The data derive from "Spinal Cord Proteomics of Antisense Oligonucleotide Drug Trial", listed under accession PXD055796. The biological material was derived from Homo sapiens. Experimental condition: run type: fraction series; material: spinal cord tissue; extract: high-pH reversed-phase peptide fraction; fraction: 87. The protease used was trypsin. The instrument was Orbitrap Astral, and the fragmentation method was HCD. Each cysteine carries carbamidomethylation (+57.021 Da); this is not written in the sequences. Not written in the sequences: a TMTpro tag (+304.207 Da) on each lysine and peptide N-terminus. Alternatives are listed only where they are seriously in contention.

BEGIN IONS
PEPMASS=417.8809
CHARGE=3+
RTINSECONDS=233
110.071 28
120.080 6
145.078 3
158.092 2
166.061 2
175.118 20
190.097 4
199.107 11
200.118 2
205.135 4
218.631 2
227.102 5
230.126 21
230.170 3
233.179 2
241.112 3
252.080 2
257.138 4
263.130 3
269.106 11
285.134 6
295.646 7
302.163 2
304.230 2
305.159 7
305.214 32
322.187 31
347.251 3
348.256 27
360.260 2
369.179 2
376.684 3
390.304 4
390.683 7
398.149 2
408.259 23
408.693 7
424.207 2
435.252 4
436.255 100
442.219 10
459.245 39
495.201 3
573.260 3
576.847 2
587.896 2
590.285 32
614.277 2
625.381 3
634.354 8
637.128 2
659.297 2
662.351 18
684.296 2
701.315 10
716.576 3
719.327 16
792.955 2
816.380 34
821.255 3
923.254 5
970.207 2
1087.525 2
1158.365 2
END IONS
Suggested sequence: MPEMHFR
Certainty: almost certain, 99%
Theoretical neutral mass: 1250.6225 Da | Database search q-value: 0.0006 | Source protein: Neuroblast differentiation-associated protein AHNAK (AHNAK, Q09666) | Residues: 1057-1063 | Taxon: Homo sapiens
Assigned peaks:
175.118	y1
322.187	y2
459.245	y3
230.126	y3^2
590.285	y4
295.646	y4^2
719.327	y5
816.380	y6
408.693	y6^2
436.255	b1
662.351	b3
158.092	y1-NH3
305.159	y2-NH3
442.219	y3-NH3
573.260	y4-NH3
701.315	y5-H2O
408.259	a1
634.354	a3
199.107	int PE-CO
227.102	int PE
241.112	int MH-CO
257.138	int HF-CO
269.106	int MH
285.134	int HF
398.149	int EMH
495.201	int PEMH
110.071	immonium H
120.080	immonium F
305.214	cleaved tag